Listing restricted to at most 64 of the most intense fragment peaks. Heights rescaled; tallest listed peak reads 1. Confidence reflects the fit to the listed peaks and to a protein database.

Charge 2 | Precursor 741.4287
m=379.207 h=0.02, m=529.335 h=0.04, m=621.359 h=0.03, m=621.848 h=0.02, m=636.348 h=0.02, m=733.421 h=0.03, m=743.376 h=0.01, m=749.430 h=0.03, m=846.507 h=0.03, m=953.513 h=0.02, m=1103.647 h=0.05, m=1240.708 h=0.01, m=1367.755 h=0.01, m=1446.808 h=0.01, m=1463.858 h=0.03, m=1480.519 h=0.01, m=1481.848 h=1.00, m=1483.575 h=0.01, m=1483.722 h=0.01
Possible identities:
- LQHGSILGFPK(hib)AK (unlikely, 35%)
Fragment assignments:
379.207 → b3
529.335 → y4
636.348 → b6
733.421 → y6
749.430 → b7
846.507 → y7
953.513 → b9
1103.647 → y10
1240.708 → y11
1481.848 → prec

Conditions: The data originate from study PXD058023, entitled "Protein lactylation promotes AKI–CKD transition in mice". This sample is of Mus musculus origin. Conditions of this sample: material: kidney. Enzymatic digestion was performed using trypsin. Instrument for these spectra: timsTOF Pro. The software merged each recognised isotope cluster into one peak at charge 1.